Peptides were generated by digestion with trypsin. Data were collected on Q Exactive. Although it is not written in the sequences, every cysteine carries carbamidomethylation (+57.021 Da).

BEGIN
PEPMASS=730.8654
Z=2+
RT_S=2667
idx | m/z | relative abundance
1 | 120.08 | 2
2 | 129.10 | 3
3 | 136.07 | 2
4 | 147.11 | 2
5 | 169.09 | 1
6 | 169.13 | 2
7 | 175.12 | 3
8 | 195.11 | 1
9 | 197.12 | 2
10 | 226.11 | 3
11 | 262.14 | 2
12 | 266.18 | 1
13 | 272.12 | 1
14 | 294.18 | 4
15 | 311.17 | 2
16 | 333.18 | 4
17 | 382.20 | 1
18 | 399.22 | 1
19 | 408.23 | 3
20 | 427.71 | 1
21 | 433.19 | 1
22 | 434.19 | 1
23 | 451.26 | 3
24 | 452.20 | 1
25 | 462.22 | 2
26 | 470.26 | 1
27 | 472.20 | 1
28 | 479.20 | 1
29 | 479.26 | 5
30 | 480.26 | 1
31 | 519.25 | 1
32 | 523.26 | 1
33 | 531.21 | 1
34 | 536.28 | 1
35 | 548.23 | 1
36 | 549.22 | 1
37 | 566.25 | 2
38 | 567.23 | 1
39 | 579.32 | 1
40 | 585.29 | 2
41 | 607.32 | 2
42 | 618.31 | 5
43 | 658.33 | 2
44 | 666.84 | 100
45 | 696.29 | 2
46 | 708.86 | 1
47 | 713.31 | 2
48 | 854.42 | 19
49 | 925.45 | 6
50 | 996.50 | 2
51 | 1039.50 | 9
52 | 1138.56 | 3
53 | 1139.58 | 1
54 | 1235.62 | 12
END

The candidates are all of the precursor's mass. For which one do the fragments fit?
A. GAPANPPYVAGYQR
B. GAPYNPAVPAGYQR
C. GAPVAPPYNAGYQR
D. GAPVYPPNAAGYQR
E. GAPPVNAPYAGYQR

E

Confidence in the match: 99%
Identified fragments: 666.84 = y12²⁺, 854.42 = y7, 1235.62 = y11, 1039.50 = y9, 925.45 = y8, 618.31 = y11²⁺, 479.26 = int(PPVNA), 294.18 = int(PPV), 408.23 = int(PPVN), 1138.56 = y10, 226.11 = b3, 607.32 = b7, 658.33 = y12-NH3²⁺, 519.25 = b6-NH3, 536.28 = b6, 427.71 = y7²⁺, 579.32 = a7, 523.26 = y4